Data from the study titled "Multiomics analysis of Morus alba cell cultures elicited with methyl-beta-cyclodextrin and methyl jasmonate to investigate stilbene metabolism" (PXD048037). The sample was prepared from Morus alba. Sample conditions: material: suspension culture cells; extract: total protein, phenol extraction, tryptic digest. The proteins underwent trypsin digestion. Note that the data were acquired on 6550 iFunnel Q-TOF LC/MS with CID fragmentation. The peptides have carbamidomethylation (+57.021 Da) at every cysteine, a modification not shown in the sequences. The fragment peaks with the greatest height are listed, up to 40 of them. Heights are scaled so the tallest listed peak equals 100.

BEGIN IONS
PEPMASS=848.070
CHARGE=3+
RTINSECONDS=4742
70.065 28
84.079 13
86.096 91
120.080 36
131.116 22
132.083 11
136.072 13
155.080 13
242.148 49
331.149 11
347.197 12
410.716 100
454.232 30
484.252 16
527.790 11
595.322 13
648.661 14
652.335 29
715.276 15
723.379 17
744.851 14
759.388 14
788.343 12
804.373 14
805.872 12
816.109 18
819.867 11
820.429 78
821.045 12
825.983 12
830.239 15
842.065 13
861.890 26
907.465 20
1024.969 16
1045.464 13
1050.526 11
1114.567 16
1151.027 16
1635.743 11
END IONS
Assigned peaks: 595.322 (y5), 652.335 (y6), 723.379 (y7), 820.429 (y8), 410.716 (y8 2+), 907.465 (y9), 454.232 (y9 2+), 788.343 (y15 2+), 1151.027 (y21 2+), 242.148 (b2), 484.252 (b8 2+), 1114.567 (b9), 744.851 (b13 2+), 1635.743 (b14), 861.890 (b15 2+), 1024.969 (b19 2+), 842.065 (parent-H2O 3+), 70.065 (Imm-P), 86.096 (Imm-L/I), 120.080 (Imm-F)
Sequences that fit: {"IQFQLEHAFGDSDFSPAGTFTAR": "90%"}
Modified residues: none
Monoisotopic mass: 2541.1925 Da
Share of listed intensity explained: 70%
Bonds covered: 10 of 22
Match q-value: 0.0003
Protein: ER membrane protein complex subunit 10 (L484_005580, W9S3W5)
Position in protein: 74-96
Order taken from the database: I1-Q2, F3-A8, G10-D13, F20-R23